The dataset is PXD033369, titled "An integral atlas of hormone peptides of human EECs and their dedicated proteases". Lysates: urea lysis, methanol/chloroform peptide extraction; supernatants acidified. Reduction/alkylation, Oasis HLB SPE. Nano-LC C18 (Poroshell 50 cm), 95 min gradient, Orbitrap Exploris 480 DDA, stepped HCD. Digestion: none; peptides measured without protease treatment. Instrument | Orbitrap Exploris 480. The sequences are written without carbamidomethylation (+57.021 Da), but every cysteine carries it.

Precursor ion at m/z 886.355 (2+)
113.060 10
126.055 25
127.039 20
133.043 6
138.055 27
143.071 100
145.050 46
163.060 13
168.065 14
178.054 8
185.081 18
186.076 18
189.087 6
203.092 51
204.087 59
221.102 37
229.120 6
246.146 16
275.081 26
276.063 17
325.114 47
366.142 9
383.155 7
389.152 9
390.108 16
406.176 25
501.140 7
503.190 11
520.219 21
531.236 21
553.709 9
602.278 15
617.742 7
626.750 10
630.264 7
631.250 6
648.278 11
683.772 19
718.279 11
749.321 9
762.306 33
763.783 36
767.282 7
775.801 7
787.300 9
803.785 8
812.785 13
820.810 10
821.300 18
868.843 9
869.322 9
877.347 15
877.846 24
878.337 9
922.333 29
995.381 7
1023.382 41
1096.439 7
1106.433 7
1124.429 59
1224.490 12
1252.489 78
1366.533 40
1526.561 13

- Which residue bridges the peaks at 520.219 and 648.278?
  The observed gap, 128.059, agrees with the residue mass of glutamine (Q), 128.059.

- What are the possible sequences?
  DCVRACCTTQNCNL, probability 99%

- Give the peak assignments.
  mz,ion
133.043,immonium C(cam)
229.120,y2-NH3
246.146,y2
275.081,int(NC)
276.063,b2
389.152,y3-NH3
406.176,y3
503.190,y4-NH3
520.219,y4
531.236,b4
553.709,b9-H2O 2+
602.278,b5
617.742,b10-H2O 2+
626.750,b10 2+
631.250,y5-NH3
648.278,y5
683.772,b11 2+
749.321,y6
762.306,b6
763.783,b12 2+
820.810,b13 2+
877.347,precursor-H2O 2+
877.846,precursor-NH3 2+
922.333,b7
1023.382,b8
1096.439,a9
1106.433,b9-H2O
1124.429,b9
1224.490,a10
1252.489,b10
1366.533,b11
1526.561,b12

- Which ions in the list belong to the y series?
  y2, y3, y4, y5 and y6.